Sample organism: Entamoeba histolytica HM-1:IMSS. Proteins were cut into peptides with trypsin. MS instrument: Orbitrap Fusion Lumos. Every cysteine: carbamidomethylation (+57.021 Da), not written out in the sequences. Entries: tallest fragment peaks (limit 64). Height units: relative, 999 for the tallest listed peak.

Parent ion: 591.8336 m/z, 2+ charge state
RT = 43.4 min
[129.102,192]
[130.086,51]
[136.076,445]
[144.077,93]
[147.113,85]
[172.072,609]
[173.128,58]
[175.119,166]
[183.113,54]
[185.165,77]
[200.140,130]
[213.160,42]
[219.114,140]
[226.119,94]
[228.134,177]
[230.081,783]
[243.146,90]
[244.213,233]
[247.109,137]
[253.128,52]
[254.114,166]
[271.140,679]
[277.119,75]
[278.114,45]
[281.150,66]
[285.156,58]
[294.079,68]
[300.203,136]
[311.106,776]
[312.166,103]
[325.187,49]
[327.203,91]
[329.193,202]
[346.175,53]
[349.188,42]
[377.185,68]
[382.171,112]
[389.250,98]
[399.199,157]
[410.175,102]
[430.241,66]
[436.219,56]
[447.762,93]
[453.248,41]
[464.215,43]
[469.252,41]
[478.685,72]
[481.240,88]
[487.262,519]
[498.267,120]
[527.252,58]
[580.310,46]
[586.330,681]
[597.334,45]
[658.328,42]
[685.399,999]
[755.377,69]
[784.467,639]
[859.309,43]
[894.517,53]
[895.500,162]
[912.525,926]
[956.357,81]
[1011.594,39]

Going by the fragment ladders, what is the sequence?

Precursor at m/z 591.8336 and 2+, hence neutral mass 1181.653 Da.

For the y series, read from the C-terminus and start from water plus a proton (19.018):
y1 175.119: +156.101 = R
y3 329.193: +154.074 = a gap (could be G + P, in either order)
y4 430.241: +101.048 = T
y5 487.262: +57.021 = G
y6 586.330: +99.068 = V
y7 685.399: +99.069 = V
y8 784.467: +99.068 = V
y9 912.525: +128.058 = Q
y10 1011.594: +99.069 = V
From: last y ion; to: whole peptide (MH+); difference: 171.07 = a gap (could be G + N, in either order)

For the b series, read from the N-terminus and start from a proton (1.007):
b2 172.072: +171.065 = a gap (could be G + N, in either order)
b3 271.140: +99.068 = V
b4 399.199: +128.059 = Q
b5 498.267: +99.068 = V
b6 597.334: +99.067 = V

These singly charged ions give only part of the sequence: {171.065}VQVVVGT{154.074}R.

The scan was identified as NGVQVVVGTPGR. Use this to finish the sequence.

NG weighs 171.064, for the gap of 171.065.
PG weighs 154.074, for the gap of 154.074.
The whole peptide comes to 1181.652 Da, against 1181.653 measured.

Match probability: 99%
Marked peaks:
175.12 y1
329.19 y3
430.24 y4
487.26 y5
586.33 y6
685.40 y7
784.47 y8
912.53 y9
1011.59 y10
172.07 b2
271.14 b3
399.20 b4
498.27 b5
597.33 b6
312.17 y3-NH3
469.25 y5-H2O
285.16 y6-NH3^2
894.52 y9-H2O
895.50 y9-NH3
447.76 y9-H2O^2
253.13 b3-H2O
254.11 b3-NH3
382.17 b4-NH3
481.24 b5-NH3
580.31 b6-NH3
144.08 a2
243.15 a3
200.14 internal VQ-CO
228.13 internal VQ
327.20 internal VQV